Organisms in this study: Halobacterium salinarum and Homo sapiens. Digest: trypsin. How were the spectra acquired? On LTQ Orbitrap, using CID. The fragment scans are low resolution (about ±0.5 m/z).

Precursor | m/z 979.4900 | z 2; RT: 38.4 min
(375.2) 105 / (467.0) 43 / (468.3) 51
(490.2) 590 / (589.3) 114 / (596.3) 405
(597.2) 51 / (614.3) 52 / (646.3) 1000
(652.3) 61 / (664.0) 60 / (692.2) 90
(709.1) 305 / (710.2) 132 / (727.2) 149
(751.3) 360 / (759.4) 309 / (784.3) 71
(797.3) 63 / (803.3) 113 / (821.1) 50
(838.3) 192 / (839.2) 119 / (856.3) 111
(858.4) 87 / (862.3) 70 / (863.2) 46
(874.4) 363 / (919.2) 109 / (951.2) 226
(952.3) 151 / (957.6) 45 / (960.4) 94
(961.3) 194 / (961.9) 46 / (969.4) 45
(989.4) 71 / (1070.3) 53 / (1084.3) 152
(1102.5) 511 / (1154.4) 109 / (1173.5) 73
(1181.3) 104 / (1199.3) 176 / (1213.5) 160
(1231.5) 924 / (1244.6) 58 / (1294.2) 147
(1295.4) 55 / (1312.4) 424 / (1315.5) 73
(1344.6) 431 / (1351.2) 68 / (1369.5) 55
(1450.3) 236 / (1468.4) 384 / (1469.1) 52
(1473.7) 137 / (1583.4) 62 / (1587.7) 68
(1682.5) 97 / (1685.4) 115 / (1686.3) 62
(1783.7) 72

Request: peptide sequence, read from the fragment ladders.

The 2+ precursor ion, m/z 979.4900, has neutral mass 1956.965 Da.

y-ion ladder, read starting at the C-terminus, from H2O plus a proton (19.018):
y ion 375.2: +356.2 = an unassigned stretch
y ion 490.2: +115.0 = D
y ion 589.3: +99.1 = V
y ion 646.3: +57.0 = G
y ion 759.4: +113.1 = L/I
y ion 874.4: +115.0 = D
y ion 989.4: +115.0 = D
y ion 1102.5: +113.1 = L/I
y ion 1231.5: +129.0 = E
y ion 1344.6: +113.1 = L/I
y ion 1473.7: +129.1 = E
y ion 1587.7: +114.0 = N
Subtract the last y ion from the whole peptide (MH+): 370.3 = an unassigned stretch

b ladder as read from the N-terminus, with a proton (1.007) as the base:
b ion 614.3: +613.3 = an unassigned stretch
b ion 727.2: +112.9 = L/I
b ion 856.3: +129.1 = E
b ion 969.4: +113.1 = L/I
b ion 1084.3: +114.9 = D
b ion 1199.3: +115.0 = D
b ion 1312.4: +113.1 = L/I
b ion 1369.5: +57.1 = G
b ion 1468.4: +98.9 = V
b ion 1682.5: +214.1 = possibly D + V, or L/I + T
b ion 1783.7: +101.2 = T
From the last b ion to the whole peptide (MH+ - H2O): 156.3 = R

From b 1682.5, y 375.2 and the neutral mass: 98.7 = V

Sequence with mass gaps: [gap 370.3]NELELDDLGVDVTR. Read L as L or I.

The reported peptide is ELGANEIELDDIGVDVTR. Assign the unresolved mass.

ELGA weighs 370.185, for the gap of 370.3.
The peptide's calculated mass is 1956.964 Da.

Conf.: 0.99
Marked peaks:
646.3,y6
1231.5,y11
490.2,y4
1102.5,y10
1344.6,y12
1312.4,b12
596.3,b6-H2O
1468.4,b14
874.4,y8
759.4,y7
709.1,b7-H2O
951.2,b9-H2O
838.3,b8-H2O
1199.3,b11
1213.5,y11-H2O
1084.3,b10
727.2,b7
1473.7,y13
589.3,y5
856.3,b8
375.2,y3
1181.3,b11-H2O
1682.5,b16
858.4,y16^2
1783.7,b17
989.4,y9
1587.7,y14
1369.5,b13
614.3,b6
468.3,b5-NH3
969.4,b9
467.0,b5-H2O